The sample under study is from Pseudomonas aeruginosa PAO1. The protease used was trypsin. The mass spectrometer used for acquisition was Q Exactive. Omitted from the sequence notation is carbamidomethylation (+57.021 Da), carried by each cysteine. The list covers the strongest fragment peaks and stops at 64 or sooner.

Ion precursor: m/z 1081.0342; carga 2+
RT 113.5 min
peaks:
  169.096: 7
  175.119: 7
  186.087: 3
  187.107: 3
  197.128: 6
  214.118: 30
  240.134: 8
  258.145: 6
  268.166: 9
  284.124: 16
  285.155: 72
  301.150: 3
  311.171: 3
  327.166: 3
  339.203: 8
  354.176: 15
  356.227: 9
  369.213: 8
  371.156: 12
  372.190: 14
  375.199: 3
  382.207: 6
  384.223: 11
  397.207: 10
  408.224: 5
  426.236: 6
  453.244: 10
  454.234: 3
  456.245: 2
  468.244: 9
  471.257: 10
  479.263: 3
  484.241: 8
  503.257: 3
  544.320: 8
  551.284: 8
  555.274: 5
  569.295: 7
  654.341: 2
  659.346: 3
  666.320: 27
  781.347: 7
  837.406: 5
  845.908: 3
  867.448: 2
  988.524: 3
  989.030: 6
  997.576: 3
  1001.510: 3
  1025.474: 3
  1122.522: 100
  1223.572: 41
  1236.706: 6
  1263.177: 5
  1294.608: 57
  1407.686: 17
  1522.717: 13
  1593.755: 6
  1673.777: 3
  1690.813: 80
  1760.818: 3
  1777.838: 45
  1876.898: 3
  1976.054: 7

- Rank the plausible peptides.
  VNAVSPADIATPMLDYQAER - 99%

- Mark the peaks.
  169.10 = int PA, 175.12 = y(1), 186.09 = int NA, 187.11 = int VS, 214.12 = b(2), 240.13 = int AVS-H2O, 258.15 = int AVS, 284.12 = int PAD, 285.16 = b(3), 356.23 = a(4), 371.16 = int SPAD, 372.19 = int NAVS, 375.20 = y(3), 384.22 = b(4), 397.21 = int PADI, 453.24 = b(5)-H2O, 454.23 = b(5)-NH3, 468.24 = int PADIA, 471.26 = b(5), 503.26 = y(4), 551.28 = b(6)-NH3, 569.30 = int PADIAT, 666.32 = y(5), 781.35 = y(6), 845.91 = y(15) 2+, 867.45 = b(9), 1025.47 = y(8), 1122.52 = y(9), 1223.57 = y(10), 1294.61 = y(11), 1407.69 = y(12), 1522.72 = y(13), 1593.76 = y(14), 1673.78 = y(15)-NH3, 1690.81 = y(15), 1760.82 = y(16)-NH3, 1777.84 = y(16), 1876.90 = y(17)

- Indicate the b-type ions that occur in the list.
  b2, b3, b4, b5 and b9.

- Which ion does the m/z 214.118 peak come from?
  For m/z 214.118, the assignment is b(2): the first 2 residues (VN), charge 1+.

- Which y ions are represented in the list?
  y1, y3, y4, y5, y6, y8, y9, y10, y11, y12, y13, y14, y15, y16 and y17.